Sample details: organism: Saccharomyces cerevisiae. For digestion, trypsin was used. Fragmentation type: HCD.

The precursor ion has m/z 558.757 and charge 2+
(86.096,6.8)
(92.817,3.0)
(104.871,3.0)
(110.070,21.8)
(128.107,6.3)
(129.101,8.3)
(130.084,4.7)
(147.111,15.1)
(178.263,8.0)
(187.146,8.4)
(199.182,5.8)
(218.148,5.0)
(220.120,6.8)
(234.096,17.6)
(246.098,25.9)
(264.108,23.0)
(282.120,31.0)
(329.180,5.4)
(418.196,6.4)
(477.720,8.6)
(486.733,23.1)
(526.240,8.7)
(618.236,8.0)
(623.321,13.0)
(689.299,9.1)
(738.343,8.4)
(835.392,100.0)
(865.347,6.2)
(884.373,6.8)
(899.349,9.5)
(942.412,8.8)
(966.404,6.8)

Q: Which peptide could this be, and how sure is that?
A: GSHPDYNQAK (confidence 0.99)

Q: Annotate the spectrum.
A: {"immonium H": 110.070, "y1-H2O": 129.101, "y1-NH3": 130.084, "y1": 147.111, "y2": 218.148, "b3-H2O": 264.108, "b3": 282.120, "y3-NH3": 329.180, "y7^2+": 418.196, "y8-H2O^2+": 477.720, "y8^2+": 486.733, "y5": 623.321, "y6": 738.343, "y7": 835.392, "b8": 899.349}

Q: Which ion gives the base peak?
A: The ion y7 gives the peak at m/z 835.392; it corresponds to the last 7 residues (PDYNQAK), charge 1+.

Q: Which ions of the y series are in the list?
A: y1, y2, y5, y6, y7 and y8.